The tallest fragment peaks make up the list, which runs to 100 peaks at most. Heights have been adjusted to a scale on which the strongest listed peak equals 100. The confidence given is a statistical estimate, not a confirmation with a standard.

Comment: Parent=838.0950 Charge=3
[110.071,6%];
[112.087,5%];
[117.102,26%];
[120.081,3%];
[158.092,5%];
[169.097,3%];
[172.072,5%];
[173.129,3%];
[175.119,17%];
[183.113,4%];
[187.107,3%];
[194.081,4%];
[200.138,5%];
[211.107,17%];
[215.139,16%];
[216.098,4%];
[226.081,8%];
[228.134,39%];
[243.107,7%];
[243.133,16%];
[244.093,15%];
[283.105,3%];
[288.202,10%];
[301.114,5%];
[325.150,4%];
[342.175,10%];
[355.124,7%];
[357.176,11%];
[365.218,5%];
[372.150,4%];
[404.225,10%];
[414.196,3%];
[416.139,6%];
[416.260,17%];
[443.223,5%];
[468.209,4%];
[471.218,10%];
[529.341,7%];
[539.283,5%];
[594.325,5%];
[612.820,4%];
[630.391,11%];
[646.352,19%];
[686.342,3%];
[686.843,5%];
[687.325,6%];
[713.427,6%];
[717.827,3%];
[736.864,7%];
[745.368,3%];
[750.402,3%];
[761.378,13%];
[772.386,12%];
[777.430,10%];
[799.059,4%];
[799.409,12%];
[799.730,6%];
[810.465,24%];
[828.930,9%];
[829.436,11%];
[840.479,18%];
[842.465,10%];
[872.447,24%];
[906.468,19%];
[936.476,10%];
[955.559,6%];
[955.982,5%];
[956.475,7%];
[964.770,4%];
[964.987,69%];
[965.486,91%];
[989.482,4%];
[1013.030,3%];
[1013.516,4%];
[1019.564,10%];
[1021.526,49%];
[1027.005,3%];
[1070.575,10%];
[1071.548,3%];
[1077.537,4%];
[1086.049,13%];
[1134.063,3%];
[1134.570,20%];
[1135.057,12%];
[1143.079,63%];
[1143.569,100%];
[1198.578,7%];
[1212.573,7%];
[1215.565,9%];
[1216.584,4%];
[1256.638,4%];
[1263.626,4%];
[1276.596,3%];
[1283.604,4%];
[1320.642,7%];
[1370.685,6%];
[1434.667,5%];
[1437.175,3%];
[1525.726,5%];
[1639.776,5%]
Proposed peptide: VQNELGQSLATRPELDDIEASAR
Certainty: almost certain
Chemical formula: C104H174N32O40
Mass error: +2.6 ppm
Cleavages seen: 16 of 22
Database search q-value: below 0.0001
Ion assignments:
y18++ isotope 965.486
y18++ 964.987
y21++ 1143.079
y19++ 1021.526
b2 228.134
y16++ 872.447
y21-NH3++ 1134.570
y6 646.352
b2-NH3 211.107
y1 175.119
int EL 243.133
int EL-CO 215.139
int NE 244.093
y7 761.378
y20++ 1086.049
y14++ 772.386
y15++ isotope 829.436
int NEL 357.176
y4 404.225
y17++ 936.476
b3 342.175
b4 471.218
y15++ 828.930
int NE-H2O 226.081
y18-NH3++ 956.475
y13++ 736.864
int QN 243.107
y12++ isotope 686.843
a2 200.138
imm(R-NH3) 112.087
a4 443.223
y18-H2O++ 955.982
y1-NH3 158.092
precursor++ 1256.638
y20-NH3++ 1077.537
int QS 216.098
y9 989.482
int QNE 372.150
b3-NH3 325.150
y12++ 686.342
b21++ 1134.063
int NELG 414.196

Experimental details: The peptides result from digestion with trypsin. Run on Q Exactive, fragmented with HCD.